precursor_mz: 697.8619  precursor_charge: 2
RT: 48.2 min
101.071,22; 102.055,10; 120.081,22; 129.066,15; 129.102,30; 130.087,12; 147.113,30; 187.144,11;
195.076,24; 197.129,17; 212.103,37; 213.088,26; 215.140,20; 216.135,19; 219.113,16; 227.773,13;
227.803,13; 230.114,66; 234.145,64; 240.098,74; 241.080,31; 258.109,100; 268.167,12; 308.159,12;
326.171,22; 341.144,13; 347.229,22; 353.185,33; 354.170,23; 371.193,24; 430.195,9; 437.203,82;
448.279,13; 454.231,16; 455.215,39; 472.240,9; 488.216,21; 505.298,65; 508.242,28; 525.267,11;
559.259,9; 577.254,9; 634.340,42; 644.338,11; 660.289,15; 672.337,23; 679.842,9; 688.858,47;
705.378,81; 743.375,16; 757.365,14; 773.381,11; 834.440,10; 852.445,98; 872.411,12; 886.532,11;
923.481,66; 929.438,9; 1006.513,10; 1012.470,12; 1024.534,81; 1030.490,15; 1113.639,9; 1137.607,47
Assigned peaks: 147.113 [y1 +K]; 234.145 [y2 +S]; 347.229 [y3 +I]; 448.279 [y4 +T]; 505.298 [y5 +G]; 634.340 [y6 +E]; 705.378 [y7 +A]; 852.445 [y8 +F]; 923.481 [y9 +A]; 1024.534 [y10 +T]; 1137.607 [y11 +I]; 258.109 [b2 +QE]; 371.193 [b3 +I]; 472.240 [b4 +T]; 129.102 [y1-H2O]; 130.087 [y1-NH3]; 216.135 [y2-H2O]; 834.440 [y8-H2O]; 1006.513 [y10-H2O]; 240.098 [b2-H2O]; 241.080 [b2-NH3]; 353.185 [b3-H2O]; 354.170 [b3-NH3]; 454.231 [b4-H2O]; 455.215 [b4-NH3]; 525.267 [b5-H2O]; 672.337 [b6-H2O]; 743.375 [b7-H2O]; 872.411 [b8-H2O]; 929.438 [b9-H2O]; 1030.490 [b10-H2O]; 101.071 [a1]; 230.114 [a2]; 688.858 [precursor-H2O++]; 187.144 [int(IT-CO)]; 197.129 [int(IT-H2O)]; 215.140 [int(IT)]; 219.113 [int(AF)]; 102.055 [imm E]; 120.081 [imm F]
What it could be:
1. QEITAFAEGTISK, 99%
Theoretical neutral mass: 1393.7089 Da
Protein: Titin (Ttn, A2ASS6)
Location: 3756-3768
Protein's organism: Mus musculus
Order not fixed by the main ion series: Q1-E2

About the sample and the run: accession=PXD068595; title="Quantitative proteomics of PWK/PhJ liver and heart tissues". Species of origin: Mus musculus. Tissue powder lysed in guanidine hydrochloride, reduced, alkylated, trypsin digested, SPE desalted; nanoLC on 50 cm C18 column, Orbitrap Exploris 480, BoxCar DDA acquisition for individual samples; high-pH fractionated pooled library acquired by DDA. Recorded for this sample: strain: PWK/PhJ; material: heart. For digestion, trypsin was used. Spectra were acquired by HCD fragmentation; the instrument was Orbitrap Exploris 480.